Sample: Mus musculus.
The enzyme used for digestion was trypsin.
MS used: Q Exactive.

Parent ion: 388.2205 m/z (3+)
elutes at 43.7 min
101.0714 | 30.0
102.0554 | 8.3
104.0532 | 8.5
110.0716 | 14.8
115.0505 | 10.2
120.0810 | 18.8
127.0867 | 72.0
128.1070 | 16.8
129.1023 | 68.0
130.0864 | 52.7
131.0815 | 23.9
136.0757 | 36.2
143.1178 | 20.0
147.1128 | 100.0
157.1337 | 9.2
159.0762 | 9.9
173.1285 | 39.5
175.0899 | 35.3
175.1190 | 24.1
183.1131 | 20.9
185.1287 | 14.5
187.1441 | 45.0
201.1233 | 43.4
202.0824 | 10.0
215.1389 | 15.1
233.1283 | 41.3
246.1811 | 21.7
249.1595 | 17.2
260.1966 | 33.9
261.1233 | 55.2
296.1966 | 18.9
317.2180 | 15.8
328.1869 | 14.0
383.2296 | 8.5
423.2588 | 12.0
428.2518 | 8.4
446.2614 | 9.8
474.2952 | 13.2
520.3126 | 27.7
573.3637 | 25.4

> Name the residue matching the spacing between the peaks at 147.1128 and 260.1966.
The distance between the peaks is 113.0838, which fits the residue mass of leucine or isoleucine (L/I), 113.0841.

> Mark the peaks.
y1 +K = 147.1128, y2 +I = 260.1966, y3 +Y = 423.2588, y4 +P = 520.3126, b2 +VT = 201.1233, y1-18 = 129.1023, y1-17 = 130.0864, b2-18 = 183.1131, b3-18 = 296.1966, b4-18 = 383.2296, a2 = 173.1285, imm Q = 101.0714, imm Y = 136.0757

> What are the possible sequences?
1) VTLSNQPYIK (0.99)

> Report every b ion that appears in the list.
b2.